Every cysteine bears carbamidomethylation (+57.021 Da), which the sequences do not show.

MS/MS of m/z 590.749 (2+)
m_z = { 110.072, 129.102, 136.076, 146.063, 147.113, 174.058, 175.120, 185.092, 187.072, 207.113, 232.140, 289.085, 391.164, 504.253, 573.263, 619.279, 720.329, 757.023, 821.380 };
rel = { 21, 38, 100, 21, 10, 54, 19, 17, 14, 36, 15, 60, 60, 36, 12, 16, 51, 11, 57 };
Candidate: (ac)-MDATTDNSQR
Reliability: 99%
Modified residues: acetylation on the N-terminus
Theoretical neutral mass: 1179.4826 Da
Bond coverage: 7 of 9
Organism: Solanum lycopersicum
Peak assignments: a1 146.063; b1 174.058; y1 175.120; DA internal 187.072; b2 289.085; y4 504.253; y5 619.279; y6 720.329; y7 821.380

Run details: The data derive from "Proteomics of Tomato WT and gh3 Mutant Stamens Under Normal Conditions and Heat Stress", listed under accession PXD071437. The sample originates from Solanum lycopersicum. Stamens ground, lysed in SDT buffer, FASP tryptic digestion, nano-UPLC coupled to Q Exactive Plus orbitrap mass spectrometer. Sample conditions: strain: Micro-Tom; material: stamens from 10 mm floral buds. The proteins were cleaved with trypsin.